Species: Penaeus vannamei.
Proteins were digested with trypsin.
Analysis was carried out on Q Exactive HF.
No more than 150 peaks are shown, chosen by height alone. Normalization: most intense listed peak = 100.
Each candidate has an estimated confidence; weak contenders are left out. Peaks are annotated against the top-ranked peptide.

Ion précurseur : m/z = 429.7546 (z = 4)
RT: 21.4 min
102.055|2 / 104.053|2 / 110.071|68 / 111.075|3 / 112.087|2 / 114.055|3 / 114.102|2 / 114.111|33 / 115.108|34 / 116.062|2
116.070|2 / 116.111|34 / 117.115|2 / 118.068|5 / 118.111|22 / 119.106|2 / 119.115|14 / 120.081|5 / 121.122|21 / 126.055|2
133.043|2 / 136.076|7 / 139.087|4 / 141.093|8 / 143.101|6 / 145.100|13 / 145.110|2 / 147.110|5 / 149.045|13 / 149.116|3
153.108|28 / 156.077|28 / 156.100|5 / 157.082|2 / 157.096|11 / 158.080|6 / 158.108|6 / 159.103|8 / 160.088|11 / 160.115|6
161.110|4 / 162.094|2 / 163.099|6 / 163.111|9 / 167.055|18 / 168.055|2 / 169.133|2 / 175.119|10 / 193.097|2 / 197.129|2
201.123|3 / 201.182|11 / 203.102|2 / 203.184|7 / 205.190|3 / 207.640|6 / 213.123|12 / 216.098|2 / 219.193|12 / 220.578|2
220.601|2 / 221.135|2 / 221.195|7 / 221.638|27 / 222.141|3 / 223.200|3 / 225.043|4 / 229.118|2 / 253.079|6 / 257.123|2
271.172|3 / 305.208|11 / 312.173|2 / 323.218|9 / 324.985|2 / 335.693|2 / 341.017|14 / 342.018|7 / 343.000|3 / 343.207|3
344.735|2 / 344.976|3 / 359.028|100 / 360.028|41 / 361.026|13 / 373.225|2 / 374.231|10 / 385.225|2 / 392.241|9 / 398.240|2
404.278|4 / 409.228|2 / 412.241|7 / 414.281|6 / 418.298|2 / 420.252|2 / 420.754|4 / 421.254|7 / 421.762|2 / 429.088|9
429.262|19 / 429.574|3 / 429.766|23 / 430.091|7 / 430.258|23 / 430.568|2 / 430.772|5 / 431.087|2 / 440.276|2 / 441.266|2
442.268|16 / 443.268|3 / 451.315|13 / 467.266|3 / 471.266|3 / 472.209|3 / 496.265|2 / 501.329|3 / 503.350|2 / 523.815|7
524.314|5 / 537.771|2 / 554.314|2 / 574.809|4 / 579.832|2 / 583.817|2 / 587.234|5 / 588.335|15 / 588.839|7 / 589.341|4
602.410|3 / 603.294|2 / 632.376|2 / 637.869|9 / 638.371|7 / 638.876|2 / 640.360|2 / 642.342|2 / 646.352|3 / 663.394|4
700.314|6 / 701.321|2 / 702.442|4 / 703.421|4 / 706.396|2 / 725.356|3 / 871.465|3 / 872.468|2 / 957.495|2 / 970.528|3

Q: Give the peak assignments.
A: 451.32: y(1) +K[+304.2054] | 663.39: y(3) +PD | 523.82: y(6)²⁺ +LNR | 588.34: y(7)²⁺ +E | 637.87: y(8)²⁺ +V | 442.27: b(1) +[+304.2054]-H | 221.64: b(1)²⁺ | 271.17: b(2)²⁺ +V | 335.69: b(3)²⁺ +E | 102.06: imm E | 110.07: imm H | 112.09: imm R-NH3 | 114.10: reporter | 114.11: reporter | 115.11: reporter | 116.11: reporter | 117.12: reporter | 118.11: reporter | 119.11: reporter | 119.12: reporter | 121.12: reporter | 111.08: imm H 13C | 222.14: b(1)²⁺ 13C | 443.27: b(1) 13C | 524.31: y(6)²⁺ 13C | 588.84: y(7)²⁺ 13C | 589.34: y(7)²⁺ 13C2 | 638.37: y(8)²⁺ 13C | 638.88: y(8)²⁺ 13C2

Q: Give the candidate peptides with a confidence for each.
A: [+304.2054]-HVELNRPDK[+304.2054]
Confidence in the match: 99%
Next best: none close

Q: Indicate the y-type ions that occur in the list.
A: y1, y3, y6, y7 and y8.

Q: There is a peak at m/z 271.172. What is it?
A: Ion: b(2)²⁺. m/z: 271.172. Corresponds to the first 2 residues (HV), charge 2+.

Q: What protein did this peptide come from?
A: Delta(3,5)-Delta(2,4)-dienoyl-CoA isomerase, mitochondrial (C7M84_011329, A0A423T1Q3), residues 45 to 53.

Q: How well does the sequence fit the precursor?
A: With a calculated m/z of 429.7558, the error comes to -2.7 ppm.